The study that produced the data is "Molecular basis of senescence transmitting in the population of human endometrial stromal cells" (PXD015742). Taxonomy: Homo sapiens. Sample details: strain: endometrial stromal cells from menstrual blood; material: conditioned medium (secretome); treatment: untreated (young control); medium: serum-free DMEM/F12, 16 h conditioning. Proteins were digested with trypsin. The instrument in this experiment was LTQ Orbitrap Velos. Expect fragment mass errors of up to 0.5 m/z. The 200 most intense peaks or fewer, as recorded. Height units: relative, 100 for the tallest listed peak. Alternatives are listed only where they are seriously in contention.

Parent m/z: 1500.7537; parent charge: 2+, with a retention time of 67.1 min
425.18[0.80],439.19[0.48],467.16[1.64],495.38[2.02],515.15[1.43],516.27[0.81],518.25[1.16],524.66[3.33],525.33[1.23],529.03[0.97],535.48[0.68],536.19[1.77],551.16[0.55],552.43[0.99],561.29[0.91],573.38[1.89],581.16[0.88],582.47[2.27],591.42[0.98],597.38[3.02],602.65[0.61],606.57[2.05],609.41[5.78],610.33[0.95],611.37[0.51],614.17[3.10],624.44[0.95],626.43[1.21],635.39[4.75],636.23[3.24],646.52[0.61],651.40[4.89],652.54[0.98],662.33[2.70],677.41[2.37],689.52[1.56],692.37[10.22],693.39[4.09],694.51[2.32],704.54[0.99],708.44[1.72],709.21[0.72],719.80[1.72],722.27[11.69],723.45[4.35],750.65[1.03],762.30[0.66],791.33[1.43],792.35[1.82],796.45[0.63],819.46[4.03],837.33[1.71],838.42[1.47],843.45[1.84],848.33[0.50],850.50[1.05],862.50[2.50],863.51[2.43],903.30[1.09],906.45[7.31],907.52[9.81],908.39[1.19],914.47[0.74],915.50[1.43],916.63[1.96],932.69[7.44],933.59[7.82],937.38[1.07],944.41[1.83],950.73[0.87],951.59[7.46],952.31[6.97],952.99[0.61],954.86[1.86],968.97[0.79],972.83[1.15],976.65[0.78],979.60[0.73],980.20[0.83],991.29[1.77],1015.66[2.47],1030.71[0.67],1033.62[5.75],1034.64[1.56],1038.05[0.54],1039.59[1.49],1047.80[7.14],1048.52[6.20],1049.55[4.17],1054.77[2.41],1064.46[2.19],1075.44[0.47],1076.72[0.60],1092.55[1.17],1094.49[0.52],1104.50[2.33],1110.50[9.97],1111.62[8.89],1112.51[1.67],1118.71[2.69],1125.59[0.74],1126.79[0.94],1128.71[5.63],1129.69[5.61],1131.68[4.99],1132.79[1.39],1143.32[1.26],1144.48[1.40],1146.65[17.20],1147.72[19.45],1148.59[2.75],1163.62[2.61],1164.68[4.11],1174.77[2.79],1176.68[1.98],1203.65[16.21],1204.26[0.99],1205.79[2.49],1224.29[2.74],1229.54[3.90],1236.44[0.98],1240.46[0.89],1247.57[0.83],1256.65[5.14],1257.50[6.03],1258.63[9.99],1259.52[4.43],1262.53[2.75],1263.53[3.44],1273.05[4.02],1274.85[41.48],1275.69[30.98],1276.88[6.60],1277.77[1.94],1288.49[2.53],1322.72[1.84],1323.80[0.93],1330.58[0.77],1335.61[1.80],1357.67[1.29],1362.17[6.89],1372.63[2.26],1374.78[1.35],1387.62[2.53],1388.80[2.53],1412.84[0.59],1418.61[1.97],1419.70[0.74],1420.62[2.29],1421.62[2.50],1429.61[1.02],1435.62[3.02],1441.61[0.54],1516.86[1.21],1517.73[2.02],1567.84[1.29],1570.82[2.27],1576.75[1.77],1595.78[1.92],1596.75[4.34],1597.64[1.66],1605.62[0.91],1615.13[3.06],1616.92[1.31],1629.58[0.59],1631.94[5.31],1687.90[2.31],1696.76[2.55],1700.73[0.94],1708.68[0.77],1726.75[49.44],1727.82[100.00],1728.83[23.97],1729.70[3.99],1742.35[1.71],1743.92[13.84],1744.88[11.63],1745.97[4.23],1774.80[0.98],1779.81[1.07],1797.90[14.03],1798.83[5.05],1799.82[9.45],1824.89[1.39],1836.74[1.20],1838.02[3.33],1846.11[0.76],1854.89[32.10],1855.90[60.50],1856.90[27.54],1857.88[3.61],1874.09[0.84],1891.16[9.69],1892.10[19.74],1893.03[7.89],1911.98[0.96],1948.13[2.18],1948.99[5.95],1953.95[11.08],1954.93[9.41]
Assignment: LPIIDVAPLDVGAPDQEFGFDVGPVC(cam)FL
Probability correct: 0.98
Modifications: carbamidomethylation on C26 | Chemical formula: C140H210N30O41S | Precursor error: -2.1 ppm | Explained intensity: 37% | Neutral mass: 2999.493 Da | Order not fixed by the main ion series: L1-V6, P14-E17, D21-V22, P24-L28
Ions assigned: y5 at 635.39 | y6 +G at 692.37 | y8 +DV at 906.45 | y10 +GF at 1110.50 | y11 +F at 1257.50 | y15 at 1726.75 | y16 +A at 1797.90 | y17 +G at 1854.89 | y18 +V at 1953.95 | b6 at 651.40 | b7 +A at 722.27 | b8 +P at 819.46 | b9 +L at 932.69 | b11 +DV at 1146.65 | b12 +G at 1203.65 | b13 +A at 1274.85 | b17 at 1743.92 | b18 +F at 1891.16 | b19 +G at 1948.13 | b11-H2O at 1128.71 | b13-H2O at 1256.65 | a11 at 1118.71 | b6 iso1 at 652.54 | y6 iso1 at 693.39 | b7 iso1 at 723.45 | y10 iso1 at 1111.62 | b13 iso1 at 1275.69 | b17 iso1 at 1744.88 | y16 iso1 at 1798.83 | y18 iso1 at 1954.93